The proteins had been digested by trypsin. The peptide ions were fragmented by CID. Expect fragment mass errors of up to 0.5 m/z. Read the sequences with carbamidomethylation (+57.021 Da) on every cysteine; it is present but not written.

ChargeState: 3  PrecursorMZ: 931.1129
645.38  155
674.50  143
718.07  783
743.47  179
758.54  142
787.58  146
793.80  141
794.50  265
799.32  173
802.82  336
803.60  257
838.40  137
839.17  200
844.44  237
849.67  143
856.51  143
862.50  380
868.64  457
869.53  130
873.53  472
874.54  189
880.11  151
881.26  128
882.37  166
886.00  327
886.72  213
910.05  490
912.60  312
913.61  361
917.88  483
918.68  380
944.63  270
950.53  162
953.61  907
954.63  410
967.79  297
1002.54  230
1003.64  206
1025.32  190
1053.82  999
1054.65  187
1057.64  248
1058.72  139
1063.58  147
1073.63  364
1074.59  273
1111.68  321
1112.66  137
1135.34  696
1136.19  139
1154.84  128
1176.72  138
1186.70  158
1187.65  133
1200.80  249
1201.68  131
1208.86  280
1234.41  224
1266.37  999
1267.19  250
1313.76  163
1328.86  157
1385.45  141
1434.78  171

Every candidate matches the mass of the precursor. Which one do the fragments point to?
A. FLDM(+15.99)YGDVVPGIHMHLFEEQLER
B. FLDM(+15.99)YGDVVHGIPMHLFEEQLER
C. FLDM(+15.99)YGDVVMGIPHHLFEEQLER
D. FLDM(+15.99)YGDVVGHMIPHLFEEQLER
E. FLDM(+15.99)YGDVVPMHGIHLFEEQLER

C. b and y ions matched in the spectrum: 15 for A, 15 for B, 18 for C, 15 for D and 16 for E.

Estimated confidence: 0.99
Labelled peaks:
* 674.50 = y5
* 950.53 = y7
* 1063.58 = y8
* 1434.78 = y11
* 718.07 = y11 2+
* 802.82 = y13 2+
* 868.64 = y14 2+
* 917.88 = y15 2+
* 967.79 = y16 2+
* 1025.32 = y17 2+
* 1053.82 = y18 2+
* 1135.34 = y19 2+
* 1208.86 = y20 2+
* 1266.37 = y21 2+
* 882.37 = y22 3+
* 743.47 = b6
* 787.58 = b14-H2O 2+
* 912.60 = b16-H2O 2+